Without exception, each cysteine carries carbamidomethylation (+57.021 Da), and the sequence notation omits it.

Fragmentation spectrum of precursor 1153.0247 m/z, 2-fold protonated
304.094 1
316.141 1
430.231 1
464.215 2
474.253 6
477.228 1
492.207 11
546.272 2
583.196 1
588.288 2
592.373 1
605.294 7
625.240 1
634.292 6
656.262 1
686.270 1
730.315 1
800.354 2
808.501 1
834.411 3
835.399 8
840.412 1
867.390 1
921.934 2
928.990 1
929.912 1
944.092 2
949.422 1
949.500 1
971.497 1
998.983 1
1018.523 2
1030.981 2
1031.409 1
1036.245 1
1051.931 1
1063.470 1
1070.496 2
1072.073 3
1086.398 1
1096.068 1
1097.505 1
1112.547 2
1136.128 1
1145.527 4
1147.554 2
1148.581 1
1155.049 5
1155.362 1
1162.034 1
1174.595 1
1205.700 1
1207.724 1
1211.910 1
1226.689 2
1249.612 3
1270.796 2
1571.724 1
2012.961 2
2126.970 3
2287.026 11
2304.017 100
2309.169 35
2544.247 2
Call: YEQAIQ[Deamidated]CYTEAISLCPTEK
P(correct): 0.65
Alternative assignments: YEQAIQCYTEAISLCPTEK with an M+1 precursor (0.30)
Either deamidation, or the instrument picked a heavier isotope.
Protein's organism: Homo sapiens
Observed mass: 2304.035 Da
Labelled peaks for the first candidate:
  464.215 a4+
  474.253 y4+
  492.207 b4+
  605.294 b5+
  634.292 y5+
  834.411 y7+
  1018.523 y9+
  1147.554 y10+
  1571.724 y13+
  2012.961 y17+

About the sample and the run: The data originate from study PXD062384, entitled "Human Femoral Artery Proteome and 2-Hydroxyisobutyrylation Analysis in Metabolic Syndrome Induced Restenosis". The sample comes from Homo sapiens. The proteins underwent trypsin digestion. MS used: timsTOF Pro. These are deconvoluted peaks, so an ion of higher charge, the precursor included, can appear at its 1+ m/z.